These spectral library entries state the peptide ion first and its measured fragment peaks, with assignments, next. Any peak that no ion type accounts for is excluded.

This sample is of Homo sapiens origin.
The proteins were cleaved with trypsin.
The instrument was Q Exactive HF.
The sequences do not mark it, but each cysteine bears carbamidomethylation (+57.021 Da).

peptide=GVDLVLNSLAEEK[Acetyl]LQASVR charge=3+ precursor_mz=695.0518
157.097	173	b2
173.128	100	int(SL-28)
175.119	276	y1
185.165	106	int(LV-28)
201.088	58	int(AE)
201.124	281	int(SL)
202.081	62	int(NS)
213.159	123	int(LV)
228.135	123	int(LN)
229.118	179	int(DL)
257.159	56	y2-17
272.124	782	b3
274.187	134	y2
282.144	158	int(EK[Acetyl]-18)
297.155	193	int(LNS-18)
300.156	76	int(EK[Acetyl])
315.165	211	int(LNS)
328.186	177	int(VDL)
357.212	187	a4
361.219	423	y3
385.209	458	b4
414.237	51	int(VLNS)
432.256	652	y4
456.283	107	a5
484.275	143	b5
542.299	55	y5-18
543.288	167	y5-17
560.315	999	y5
673.398	828	y6
843.513	345	y7
972.549	292	y8
1101.591	331	y9
1172.638	514	y10
1285.712	106	y11
ID confidence: 0.99